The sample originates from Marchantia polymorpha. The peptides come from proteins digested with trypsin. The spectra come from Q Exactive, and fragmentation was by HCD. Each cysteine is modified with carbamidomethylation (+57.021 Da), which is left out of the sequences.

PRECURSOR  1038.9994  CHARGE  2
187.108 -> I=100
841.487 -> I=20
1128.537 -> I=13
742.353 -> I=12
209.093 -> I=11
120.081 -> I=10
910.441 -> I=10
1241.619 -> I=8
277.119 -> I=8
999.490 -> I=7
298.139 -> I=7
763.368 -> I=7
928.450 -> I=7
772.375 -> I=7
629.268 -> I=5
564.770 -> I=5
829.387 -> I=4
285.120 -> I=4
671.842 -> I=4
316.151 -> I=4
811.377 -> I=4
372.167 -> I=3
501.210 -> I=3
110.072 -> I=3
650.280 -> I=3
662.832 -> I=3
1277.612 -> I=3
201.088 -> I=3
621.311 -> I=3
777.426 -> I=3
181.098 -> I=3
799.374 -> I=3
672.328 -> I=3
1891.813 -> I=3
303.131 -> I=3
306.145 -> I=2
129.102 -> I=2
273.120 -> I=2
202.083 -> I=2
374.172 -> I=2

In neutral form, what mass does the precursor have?
2075.984 Da [(m/z − 1.00728) × 2].

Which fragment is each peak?
y(2)+ +PA 187.108
y(3)+ +E 316.151
b(3)+ +AYH 372.167
b(4)+ +E 501.210
b(5)+ +Q 629.268
b(6)+ +L 742.353
b(7)+ +S 829.387
b(8)+ +V 928.450
b(9)+ +A 999.490
b(10)+ +E 1128.537
b(10)++ 564.770
b(11)+ +I 1241.619
b(11)++ 621.311
b(12)++ +T 671.842
b(14)++ +NS 772.375
y(3)-H2O+ 298.139
b(7)-H2O+ 811.377
b(8)-H2O+ 910.441
b(12)-H2O++ 662.832
b(14)-H2O++ 763.368
b(15)-NH3++ 799.374
int AE 201.088
int NS 202.083
int NSA 273.120
int FE 277.119
int TNS-H2O 285.120
int TNS 303.131
int SAF 306.145
int FEP 374.172
imm H 110.072
imm F 120.081

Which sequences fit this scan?
AYHEQLSVAEITNSAFEPA
Conf.: 99%

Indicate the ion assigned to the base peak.
For m/z 187.108, the assignment is y(2)+: the last 2 residues (PA), charge 1+.

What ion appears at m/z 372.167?
m/z 372.167 is due to b(3)+, that is, the first 3 residues (AYH), charge 1+.

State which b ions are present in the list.
b3, b4, b5, b6, b7, b8, b9, b10, b11, b12 and b14.

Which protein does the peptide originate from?
Tubulin alpha chain (AXG93_2507s1070, A0A176W7C9), residues 281 to 299.